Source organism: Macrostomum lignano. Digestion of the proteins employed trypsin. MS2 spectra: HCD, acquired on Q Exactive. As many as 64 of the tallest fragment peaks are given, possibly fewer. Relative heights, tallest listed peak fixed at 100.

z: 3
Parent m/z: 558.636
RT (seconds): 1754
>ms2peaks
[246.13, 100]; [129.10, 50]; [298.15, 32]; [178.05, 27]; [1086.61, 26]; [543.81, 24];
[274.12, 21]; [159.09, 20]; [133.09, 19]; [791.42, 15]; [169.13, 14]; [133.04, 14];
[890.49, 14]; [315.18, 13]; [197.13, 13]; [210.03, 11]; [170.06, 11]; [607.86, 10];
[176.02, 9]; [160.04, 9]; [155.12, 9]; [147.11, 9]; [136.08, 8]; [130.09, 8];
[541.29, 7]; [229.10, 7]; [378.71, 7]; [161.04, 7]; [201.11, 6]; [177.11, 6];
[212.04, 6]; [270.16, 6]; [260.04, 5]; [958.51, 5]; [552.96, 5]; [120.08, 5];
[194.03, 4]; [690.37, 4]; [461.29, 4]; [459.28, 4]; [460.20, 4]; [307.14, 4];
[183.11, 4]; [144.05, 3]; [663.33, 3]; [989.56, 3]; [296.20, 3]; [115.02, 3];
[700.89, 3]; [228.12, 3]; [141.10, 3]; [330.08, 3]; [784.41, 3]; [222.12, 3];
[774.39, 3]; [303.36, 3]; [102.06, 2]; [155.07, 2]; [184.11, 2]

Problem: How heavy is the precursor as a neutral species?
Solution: Neutral mass: 1672.886 Da; formula: (m/z − 1.00728) × 3.

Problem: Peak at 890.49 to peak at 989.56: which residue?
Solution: The gap amounts to 99.07; the matching residue is valine (V) at residue mass 99.07.

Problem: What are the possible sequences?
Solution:
1) C(cam)IWKPVVTNRLC(cam)K (confidence 99%)

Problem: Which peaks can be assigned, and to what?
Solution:
* 246.13 = a2
* 129.10 = y1-H2O
* 1086.61 = y9
* 543.81 = y9^2
* 274.12 = b2
* 159.09 = imm(W)
* 791.42 = y6
* 169.13 = internal PV-CO
* 133.04 = a1
* 890.49 = y7
* 315.18 = internal WK
* 197.13 = internal PV
* 607.86 = y10^2
* 147.11 = y1
* 130.09 = y1-NH3
* 552.96 = parent-NH3^3
* 690.37 = y5
* 460.20 = b3
* 307.14 = y2
* 989.56 = y8
* 296.20 = internal PVV
* 700.89 = y11^2
* 784.41 = b6
* 774.39 = y6-NH3

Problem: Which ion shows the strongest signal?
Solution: It is a2 at m/z 246.13: the first 2 residues (CI), charge 1+, minus CO.

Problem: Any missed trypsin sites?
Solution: 1 left uncut: after R10.

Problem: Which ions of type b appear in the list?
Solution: b2, b3 and b6.

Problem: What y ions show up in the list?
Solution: y1, y2, y5, y6, y7, y8, y9, y10 and y11.